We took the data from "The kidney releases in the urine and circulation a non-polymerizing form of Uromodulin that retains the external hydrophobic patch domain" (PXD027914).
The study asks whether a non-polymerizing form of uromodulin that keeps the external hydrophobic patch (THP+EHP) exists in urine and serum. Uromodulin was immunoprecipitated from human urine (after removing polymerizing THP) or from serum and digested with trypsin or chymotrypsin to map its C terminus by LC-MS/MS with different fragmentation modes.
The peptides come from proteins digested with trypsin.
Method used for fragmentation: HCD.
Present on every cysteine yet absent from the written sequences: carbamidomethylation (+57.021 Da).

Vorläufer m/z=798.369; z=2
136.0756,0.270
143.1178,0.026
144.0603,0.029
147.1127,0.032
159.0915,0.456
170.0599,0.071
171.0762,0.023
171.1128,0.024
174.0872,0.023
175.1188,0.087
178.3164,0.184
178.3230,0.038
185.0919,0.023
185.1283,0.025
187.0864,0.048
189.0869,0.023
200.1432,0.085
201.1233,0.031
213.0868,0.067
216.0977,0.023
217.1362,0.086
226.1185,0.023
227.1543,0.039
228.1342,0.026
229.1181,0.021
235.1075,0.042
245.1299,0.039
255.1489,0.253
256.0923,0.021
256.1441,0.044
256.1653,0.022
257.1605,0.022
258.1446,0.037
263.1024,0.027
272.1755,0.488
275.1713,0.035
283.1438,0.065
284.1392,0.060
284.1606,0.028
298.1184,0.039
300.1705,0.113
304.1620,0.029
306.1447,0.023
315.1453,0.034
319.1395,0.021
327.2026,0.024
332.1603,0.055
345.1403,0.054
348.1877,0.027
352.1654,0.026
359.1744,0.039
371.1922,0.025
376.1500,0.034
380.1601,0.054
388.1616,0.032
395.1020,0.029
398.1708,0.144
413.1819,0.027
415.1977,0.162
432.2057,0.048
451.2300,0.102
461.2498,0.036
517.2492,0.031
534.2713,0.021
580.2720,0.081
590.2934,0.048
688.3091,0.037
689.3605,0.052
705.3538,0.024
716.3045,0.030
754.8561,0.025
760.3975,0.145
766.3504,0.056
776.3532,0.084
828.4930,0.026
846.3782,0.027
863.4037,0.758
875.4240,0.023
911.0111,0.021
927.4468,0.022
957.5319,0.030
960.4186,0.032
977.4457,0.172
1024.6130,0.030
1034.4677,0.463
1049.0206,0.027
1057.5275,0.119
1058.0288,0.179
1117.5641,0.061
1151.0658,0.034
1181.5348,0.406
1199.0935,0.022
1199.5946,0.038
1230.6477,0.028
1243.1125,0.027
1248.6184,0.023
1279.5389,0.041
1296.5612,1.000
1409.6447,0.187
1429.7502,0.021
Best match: WLDFGNPWEFER
Match confidence: 0.99
Elemental formula: C77H98N18O20
Monoisotopic mass: 1594.7205 Da
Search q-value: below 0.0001
Measured neutral mass: 1594.723 Da
Fragment annotation:
imm W: 159.0915
y1: 175.1188
internal-LD-CO: 201.1233
internal-LD: 229.1181
internal-DF-CO: 235.1075
internal-PW-CO: 256.1441
internal-DF: 263.1024
a2: 272.1755
internal-PW: 284.1392
b2: 300.1705
y2: 304.1620
internal-FGN: 319.1395
internal-PWE: 413.1819
b3: 415.1977
y6++: 432.2057
y3: 451.2300
y4: 580.2720
b6-NH3: 716.3045
y5: 766.3504
y6-NH3: 846.3782
y6: 863.4037
y7-NH3: 960.4186
y7: 977.4457
y8: 1034.4677
y9: 1181.5348
y10-NH3: 1279.5389
y10: 1296.5612
y11: 1409.6447